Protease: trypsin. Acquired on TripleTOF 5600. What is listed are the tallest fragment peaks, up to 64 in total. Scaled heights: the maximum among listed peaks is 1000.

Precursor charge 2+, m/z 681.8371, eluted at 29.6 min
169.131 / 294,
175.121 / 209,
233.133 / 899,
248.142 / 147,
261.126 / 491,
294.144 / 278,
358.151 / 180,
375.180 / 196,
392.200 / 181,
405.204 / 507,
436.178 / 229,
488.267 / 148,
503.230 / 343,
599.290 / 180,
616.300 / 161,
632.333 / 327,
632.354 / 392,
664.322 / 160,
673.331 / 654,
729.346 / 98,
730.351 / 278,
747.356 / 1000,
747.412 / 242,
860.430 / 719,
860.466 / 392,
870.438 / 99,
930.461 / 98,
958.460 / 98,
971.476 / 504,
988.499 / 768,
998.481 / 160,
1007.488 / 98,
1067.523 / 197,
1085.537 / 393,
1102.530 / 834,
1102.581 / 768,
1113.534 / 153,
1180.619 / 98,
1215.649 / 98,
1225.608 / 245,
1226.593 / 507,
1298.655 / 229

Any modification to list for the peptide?
Yes. Modification list: oxidation on M1.

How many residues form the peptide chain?
The peptide has 11 residues.

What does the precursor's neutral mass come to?
Result 1361.660 Da; calc: (m/z − 1.00728) × 2.

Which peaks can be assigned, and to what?
y1 +R at 175.121; y3 +TE at 405.204; y5 +NL at 632.333; y6 +D at 747.356; y7 +L at 860.430; y8 +Q at 988.499; y9 +N at 1102.530; y10 +L at 1215.649; b2 +M[+15.9949]L at 261.126; b4 +NQ at 503.230; b5 +L at 616.300; b8 +DNL at 958.460; y6-H2O at 729.346; y6-NH3 at 730.351; y8-NH3 at 971.476; y9-NH3 at 1085.537; b5-NH3 at 599.290; a2 at 233.133; a8 at 930.461; parent-NH3++ at 673.331

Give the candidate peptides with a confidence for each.
- M[+15.9949]LNQLDNLTER: very high